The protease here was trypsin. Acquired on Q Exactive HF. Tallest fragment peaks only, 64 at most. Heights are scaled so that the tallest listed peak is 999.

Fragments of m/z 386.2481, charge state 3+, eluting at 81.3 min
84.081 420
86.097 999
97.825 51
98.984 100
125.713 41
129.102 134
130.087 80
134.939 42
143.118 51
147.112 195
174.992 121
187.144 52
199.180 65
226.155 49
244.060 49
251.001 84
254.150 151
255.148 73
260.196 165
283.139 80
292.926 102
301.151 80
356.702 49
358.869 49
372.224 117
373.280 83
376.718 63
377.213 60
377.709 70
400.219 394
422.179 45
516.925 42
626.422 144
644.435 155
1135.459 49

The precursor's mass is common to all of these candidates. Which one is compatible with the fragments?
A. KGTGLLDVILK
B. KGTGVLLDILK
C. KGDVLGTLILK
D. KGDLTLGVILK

C, peptide KGDVLGTLILK. Count the b and y ions that match: 4 for A, 4 for B, 7 for C and 5 for D.

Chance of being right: 99%
Fragment annotation: immonium K-17 (84.081), immonium L/I (86.097), y1-18 (129.102), y1-17 (130.087), y1 (147.112), y3^2+ (187.144), y2 (260.196), b3-18 (283.139), b3 (301.151), a4 (372.224), y3 (373.280), b4 (400.219), y6-18 (626.422), y6 (644.435)